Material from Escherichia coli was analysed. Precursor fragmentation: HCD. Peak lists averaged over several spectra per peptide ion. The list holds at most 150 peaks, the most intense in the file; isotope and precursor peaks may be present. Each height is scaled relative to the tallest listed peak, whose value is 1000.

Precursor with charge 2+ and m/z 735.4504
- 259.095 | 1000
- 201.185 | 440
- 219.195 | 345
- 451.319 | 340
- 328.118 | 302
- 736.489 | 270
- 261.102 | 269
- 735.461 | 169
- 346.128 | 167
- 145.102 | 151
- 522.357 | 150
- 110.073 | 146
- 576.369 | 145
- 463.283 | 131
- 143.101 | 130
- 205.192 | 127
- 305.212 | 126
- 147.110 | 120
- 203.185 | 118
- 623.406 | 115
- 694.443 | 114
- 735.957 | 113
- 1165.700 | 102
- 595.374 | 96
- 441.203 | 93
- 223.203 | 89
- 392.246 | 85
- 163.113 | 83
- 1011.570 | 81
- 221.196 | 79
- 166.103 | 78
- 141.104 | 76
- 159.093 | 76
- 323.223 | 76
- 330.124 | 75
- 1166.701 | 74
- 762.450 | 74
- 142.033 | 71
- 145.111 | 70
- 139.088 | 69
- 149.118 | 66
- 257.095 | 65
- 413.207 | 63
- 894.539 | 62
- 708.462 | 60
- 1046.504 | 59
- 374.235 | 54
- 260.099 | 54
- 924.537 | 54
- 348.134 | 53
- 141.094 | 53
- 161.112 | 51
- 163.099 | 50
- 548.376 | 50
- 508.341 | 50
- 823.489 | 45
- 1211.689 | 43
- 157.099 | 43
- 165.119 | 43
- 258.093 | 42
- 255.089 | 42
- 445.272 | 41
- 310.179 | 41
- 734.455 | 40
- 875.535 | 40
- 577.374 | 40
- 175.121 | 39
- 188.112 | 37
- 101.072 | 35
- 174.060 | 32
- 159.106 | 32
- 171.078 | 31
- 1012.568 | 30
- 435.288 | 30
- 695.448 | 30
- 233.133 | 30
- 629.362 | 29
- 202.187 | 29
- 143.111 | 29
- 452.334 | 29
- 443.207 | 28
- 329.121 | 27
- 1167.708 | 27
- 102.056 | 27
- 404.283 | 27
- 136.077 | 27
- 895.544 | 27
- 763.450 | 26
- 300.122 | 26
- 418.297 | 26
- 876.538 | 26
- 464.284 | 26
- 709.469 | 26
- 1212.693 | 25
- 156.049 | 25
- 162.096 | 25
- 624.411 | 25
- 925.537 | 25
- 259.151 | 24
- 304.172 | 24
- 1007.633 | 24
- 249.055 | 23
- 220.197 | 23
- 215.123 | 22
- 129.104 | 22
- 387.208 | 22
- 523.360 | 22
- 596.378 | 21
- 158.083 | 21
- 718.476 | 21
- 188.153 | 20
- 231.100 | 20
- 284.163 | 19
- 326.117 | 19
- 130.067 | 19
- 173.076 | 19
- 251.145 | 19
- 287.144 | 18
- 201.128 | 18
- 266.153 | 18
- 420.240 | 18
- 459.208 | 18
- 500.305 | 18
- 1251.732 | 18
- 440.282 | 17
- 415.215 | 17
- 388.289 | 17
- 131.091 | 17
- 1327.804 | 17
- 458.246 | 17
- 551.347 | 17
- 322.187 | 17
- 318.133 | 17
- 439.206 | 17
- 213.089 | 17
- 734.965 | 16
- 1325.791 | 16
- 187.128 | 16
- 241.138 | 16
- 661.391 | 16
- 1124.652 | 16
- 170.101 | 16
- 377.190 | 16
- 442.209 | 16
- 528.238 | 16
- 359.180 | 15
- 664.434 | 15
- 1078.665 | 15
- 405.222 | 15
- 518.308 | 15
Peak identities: y1 451.319 | y2 508.341 | y3 595.374 | y4 708.462 | y5 894.539 | y6 1007.633 | y7 1078.665 | b1 392.246 | b2 463.283 | b3 576.369 | b4 762.450 | b5 875.535 | b2-18 445.272 | a2 435.288 | a3 548.376 | a4 734.455 | precursor^2 735.461 | immonium W 159.093 | whole tag 305.212 | b2 M+1 464.284 | b3 M+1 577.374 | y3 M+1 596.378 | y4 M+1 709.469 | precursor^2 M+1 735.957 | b4 M+1 763.450 | b5 M+1 876.538 | y5 M+1 895.544
Top hit: (itraq8)-SALWLSGK(itraq8)
How sure: 0.99
Mods: an iTRAQ 8-plex tag on the N-terminus and an iTRAQ 8-plex tag on K8; Protein match: 4-hydroxy-tetrahydrodipicolinate reductase (dapB, P04036); Order taken from the database: none